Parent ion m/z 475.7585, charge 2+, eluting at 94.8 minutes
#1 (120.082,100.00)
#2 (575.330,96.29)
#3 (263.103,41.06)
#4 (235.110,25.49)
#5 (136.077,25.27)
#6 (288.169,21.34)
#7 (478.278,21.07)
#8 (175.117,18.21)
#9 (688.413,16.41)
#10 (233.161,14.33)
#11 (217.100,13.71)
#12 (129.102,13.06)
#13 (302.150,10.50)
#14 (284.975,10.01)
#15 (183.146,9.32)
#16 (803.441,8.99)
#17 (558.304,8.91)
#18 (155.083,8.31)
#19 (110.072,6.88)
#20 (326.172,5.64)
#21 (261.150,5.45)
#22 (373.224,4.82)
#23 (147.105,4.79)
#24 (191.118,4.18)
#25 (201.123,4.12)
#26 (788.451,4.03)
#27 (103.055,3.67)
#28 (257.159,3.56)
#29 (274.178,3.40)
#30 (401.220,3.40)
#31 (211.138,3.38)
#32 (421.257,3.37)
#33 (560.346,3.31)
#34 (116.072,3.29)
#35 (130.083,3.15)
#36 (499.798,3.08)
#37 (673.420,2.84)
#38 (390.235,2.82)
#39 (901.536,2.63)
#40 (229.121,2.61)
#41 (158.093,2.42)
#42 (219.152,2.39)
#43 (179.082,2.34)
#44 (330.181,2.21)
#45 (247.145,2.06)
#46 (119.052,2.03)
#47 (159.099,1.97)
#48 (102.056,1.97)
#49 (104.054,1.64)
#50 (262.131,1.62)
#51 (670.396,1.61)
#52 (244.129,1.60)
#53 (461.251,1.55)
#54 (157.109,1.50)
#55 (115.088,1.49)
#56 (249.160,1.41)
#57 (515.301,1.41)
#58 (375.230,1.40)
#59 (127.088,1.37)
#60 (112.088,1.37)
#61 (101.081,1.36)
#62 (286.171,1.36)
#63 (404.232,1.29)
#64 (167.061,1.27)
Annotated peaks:
112.088 → Imm-R-NH3
120.082 → Imm-F
127.088 → int. PG-CO
155.083 → int. PG
157.109 → y1-H2O
158.093 → y1-NH3
175.117 → y1
235.110 → a2
247.145 → int. FV
257.159 → y2-NH3
263.103 → b2
288.169 → y5++
302.150 → int. PGF
326.172 → int. DLP
401.220 → int. PGFV
404.232 → y3-NH3
421.257 → y3
461.251 → y4-NH3
478.278 → y4
558.304 → y5-NH3
575.330 → y5
688.413 → y6
803.441 → y7
Putative IDs:
1. FDLPGFVR 99%
PTMs: none
Error: +0.3 ppm
Explained intensity: 69%
Probably co-isolated: FLYPLDIGIKDK (3+, m/z 474.61): y3 390.235, y6 673.420, y7 788.451, y8 901.536

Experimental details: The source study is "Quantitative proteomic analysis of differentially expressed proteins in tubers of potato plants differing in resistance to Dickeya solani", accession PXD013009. The sample derives from Solanum tuberosum. Experimental condition: material: tuber tissue. Proteins were proteolysed with trypsin. Recorded on Q Exactive.